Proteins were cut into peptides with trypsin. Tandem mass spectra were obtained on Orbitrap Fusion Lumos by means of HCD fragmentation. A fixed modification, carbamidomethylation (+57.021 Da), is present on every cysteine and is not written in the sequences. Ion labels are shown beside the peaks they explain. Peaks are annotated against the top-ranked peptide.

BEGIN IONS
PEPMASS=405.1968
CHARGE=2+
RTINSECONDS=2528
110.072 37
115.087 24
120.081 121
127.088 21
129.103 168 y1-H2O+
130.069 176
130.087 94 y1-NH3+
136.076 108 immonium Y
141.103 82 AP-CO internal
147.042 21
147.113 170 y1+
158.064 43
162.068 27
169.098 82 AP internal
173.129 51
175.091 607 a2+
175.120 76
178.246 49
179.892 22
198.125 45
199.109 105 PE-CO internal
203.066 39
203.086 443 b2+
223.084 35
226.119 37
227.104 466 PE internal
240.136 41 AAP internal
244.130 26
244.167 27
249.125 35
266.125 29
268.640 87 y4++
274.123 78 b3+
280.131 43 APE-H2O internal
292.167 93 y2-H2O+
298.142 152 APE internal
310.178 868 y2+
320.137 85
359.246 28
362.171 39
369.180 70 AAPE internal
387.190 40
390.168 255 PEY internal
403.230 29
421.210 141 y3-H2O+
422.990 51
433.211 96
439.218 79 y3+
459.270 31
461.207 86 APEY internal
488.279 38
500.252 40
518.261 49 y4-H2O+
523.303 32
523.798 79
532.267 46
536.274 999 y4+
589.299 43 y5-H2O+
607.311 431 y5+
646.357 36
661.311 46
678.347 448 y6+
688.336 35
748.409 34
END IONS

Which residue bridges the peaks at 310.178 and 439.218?
The two peaks differ by 129.040; this matches glutamate (E), residue mass 129.043.

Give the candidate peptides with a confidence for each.
MAAPEYK
Est. probability: 0.99
Alternatives: none close

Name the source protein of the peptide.
transketolase (tkt-1, O17759), residues 302 to 308.

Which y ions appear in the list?
y1, y2, y3, y4, y5 and y6.